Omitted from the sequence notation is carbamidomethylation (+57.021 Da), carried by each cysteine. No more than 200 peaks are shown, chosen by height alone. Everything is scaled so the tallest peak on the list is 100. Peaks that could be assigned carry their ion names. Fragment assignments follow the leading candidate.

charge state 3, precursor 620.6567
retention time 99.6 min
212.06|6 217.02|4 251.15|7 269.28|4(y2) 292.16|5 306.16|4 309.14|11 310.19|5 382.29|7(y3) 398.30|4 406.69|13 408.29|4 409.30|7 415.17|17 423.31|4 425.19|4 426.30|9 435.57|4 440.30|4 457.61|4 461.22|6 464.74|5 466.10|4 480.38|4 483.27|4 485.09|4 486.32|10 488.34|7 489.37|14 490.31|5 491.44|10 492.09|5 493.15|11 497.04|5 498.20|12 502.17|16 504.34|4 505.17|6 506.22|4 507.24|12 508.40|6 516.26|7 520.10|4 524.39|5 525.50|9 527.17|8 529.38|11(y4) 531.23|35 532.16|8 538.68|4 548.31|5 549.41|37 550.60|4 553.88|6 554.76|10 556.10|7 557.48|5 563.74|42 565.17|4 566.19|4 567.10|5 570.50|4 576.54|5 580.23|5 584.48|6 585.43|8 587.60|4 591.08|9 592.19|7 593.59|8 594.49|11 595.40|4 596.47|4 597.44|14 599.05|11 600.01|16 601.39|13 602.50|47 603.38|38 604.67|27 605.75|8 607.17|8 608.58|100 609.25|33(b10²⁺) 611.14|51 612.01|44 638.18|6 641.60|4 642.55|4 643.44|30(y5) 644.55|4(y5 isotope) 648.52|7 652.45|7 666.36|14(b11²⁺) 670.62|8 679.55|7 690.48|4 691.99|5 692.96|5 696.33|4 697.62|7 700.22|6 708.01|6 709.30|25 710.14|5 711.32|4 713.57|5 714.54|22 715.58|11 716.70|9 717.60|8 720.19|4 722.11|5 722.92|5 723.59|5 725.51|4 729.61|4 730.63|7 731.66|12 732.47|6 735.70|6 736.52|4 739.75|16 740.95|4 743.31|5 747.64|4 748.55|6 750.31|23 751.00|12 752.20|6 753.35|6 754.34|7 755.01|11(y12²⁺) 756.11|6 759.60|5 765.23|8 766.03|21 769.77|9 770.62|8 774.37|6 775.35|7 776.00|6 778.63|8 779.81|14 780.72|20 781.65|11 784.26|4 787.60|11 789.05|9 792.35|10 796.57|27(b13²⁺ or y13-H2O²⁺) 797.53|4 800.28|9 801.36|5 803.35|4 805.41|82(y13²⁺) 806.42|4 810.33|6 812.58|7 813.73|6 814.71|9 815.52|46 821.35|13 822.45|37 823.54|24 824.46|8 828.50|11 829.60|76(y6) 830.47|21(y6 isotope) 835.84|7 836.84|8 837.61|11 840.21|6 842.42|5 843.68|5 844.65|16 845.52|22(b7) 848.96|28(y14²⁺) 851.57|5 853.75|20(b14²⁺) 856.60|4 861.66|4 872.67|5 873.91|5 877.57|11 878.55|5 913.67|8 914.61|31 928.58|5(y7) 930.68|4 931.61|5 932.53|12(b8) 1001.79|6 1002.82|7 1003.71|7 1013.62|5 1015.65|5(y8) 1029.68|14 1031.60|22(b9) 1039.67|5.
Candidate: YSTEK[Label:13C(6)15N(2)]VESVWNFINK[Label:13C(6)15N(2)]
Confidence: firm
Mods: a heavy SILAC label on K5 and a heavy SILAC label on K15; Formula: C73[13C]12H126N16[15N]4O26; Intensity explained: 19%; Backbone bonds with an ion: 11 of 14; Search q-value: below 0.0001; Protein match: Valine--tRNA ligase (valS, A6QHJ8); Position in protein: 559-573; Neutral mass: 1858.948 Da; Residues whose order the peaks leave open: E4-E7

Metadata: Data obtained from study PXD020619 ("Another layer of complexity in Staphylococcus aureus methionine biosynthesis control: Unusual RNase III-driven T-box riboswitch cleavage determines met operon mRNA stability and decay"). The origin of the sample is Staphylococcus aureus subsp. aureus str. Newman. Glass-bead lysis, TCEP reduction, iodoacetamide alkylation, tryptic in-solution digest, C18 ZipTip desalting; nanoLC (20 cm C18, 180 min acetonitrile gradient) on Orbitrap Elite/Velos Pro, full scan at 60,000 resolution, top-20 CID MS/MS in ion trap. The enzyme used for digestion was trypsin. Precursors were fragmented using CID. The fragment scans are low resolution (about ±0.5 m/z).